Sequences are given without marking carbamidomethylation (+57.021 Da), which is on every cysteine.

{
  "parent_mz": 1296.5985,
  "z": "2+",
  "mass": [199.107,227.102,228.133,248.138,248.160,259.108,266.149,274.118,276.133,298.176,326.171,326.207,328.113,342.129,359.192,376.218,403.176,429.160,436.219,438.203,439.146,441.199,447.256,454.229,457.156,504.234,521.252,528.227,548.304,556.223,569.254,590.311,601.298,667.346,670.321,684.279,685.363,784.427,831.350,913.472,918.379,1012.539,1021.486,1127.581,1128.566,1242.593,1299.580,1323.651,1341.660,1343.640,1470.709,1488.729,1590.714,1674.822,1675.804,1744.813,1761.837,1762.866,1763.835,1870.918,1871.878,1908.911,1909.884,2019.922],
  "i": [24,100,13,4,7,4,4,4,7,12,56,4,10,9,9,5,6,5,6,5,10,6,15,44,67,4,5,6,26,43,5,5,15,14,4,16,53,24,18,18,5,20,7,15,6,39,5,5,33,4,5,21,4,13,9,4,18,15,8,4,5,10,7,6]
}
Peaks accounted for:
227.102 internal-PE
457.156 b4
326.171 internal-PEV
685.363 y6
454.229 internal-PEVQ
556.223 b5
1242.593 y11
1341.660 y12
548.304 y5
784.427 y7
199.107 internal-PE-CO
1488.729 y13
1012.539 y9
913.472 y8
831.350 b7
1761.837 y15
684.279 b6
447.256 y4
601.298 internal-PEVQF
667.346 y6-H2O
228.133 internal-VQ
1674.822 y14
439.146 b4-H2O
1908.911 y16
328.113 b3
342.129 internal-DPE
359.192 y3-NH3
248.160 y2
276.133 internal-QF
441.199 internal-DPEV
2019.922 y17-NH3
528.227 a5
918.379 b8
429.160 a4
1470.709 y13-H2O
1323.651 y12-H2O
376.218 y3
248.138 internal-QF-CO
1744.813 y15-NH3
274.118 internal-SW
Call: DDPEVQFSWFVDDVEVHTAQTK
Confidence: 99%
Mods: none; Formula: C116H166N28O40; Share of listed intensity explained: 84%

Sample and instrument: Sampled organism(s): Mus musculus. Recorded for this sample: strain: C57BL/6J; material: testis; time: 8 weeks of age; extract: calmodulin immunoprecipitation eluate. Proteins were cut into peptides with trypsin. For these measurements the instrument was Q Exactive HF. The software merged each recognised isotope cluster into one peak at charge 1.